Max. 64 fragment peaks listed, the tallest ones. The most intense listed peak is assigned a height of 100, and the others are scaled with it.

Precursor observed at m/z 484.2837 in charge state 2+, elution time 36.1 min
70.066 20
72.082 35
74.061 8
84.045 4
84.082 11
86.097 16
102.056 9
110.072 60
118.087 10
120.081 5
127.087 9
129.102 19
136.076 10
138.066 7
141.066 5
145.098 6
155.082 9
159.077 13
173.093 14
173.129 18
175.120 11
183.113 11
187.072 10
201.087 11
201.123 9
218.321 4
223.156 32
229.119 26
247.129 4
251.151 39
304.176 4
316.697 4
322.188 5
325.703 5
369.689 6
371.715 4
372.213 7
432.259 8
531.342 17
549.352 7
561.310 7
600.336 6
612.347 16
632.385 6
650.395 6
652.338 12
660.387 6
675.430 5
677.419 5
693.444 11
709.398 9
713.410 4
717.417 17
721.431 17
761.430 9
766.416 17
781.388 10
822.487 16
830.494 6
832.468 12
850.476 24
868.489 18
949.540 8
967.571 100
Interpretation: HLAKVTAEV (confident)
Modified residues: none | Theoretical neutral mass: 966.5498 Da | Precursor mass error: +3.1 ppm | Intensity explained: 57% | Observed mass: 966.553 Da | Order not shown by the fragments: K4-V5
Fragment matches:
70.066 20 ?
72.082 35 imm. V
74.061 8 imm. T
84.045 4 imm. E-H2O
84.082 11 imm. K-NH3
86.097 16 imm. L/I
102.056 9 imm. E
110.072 60 imm. H
118.087 10 y1
120.081 5 ?
127.087 9 ?
129.102 19 ?
136.076 10 ?
138.066 7 ?
141.066 5 ?
145.098 6 internal-TA-CO
155.082 9 internal-TA-H2O
159.077 13 ?
173.093 14 internal-TA
173.129 18 internal-VT-CO
175.120 11 ?
183.113 11 internal-VT-H2O
187.072 10 ?
201.087 11 internal-AE
201.123 9 internal-VT
218.321 4 ?
223.156 32 a2
229.119 26 y2-H2O
247.129 4 y2
251.151 39 b2
304.176 4 b3-H2O
316.697 4 b6-H2O(2+)
322.188 5 b3
325.703 5 b6(2+)
369.689 6 ?
371.715 4 ?
372.213 7 ?
432.259 8 ?
531.342 17 b5-H2O
549.352 7 b5
561.310 7 ?
600.336 6 ?
612.347 16 ?
632.385 6 b6-H2O
650.395 6 b6
652.338 12 ?
660.387 6 ?
675.430 5 ?
677.419 5 ?
693.444 11 a7
709.398 9 ?
713.410 4 ?
717.417 17 y7
721.431 17 b7
761.430 9 ?
766.416 17 ?
781.388 10 ?
822.487 16 a8
830.494 6 y8
832.468 12 b8-H2O
850.476 24 b8
868.489 18 ?
949.540 8 ?
967.571 100 ?

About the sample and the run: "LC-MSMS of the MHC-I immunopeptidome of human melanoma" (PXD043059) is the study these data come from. Organism: Homo sapiens. No protease was added before measurement. Analysis was carried out on orbitrap.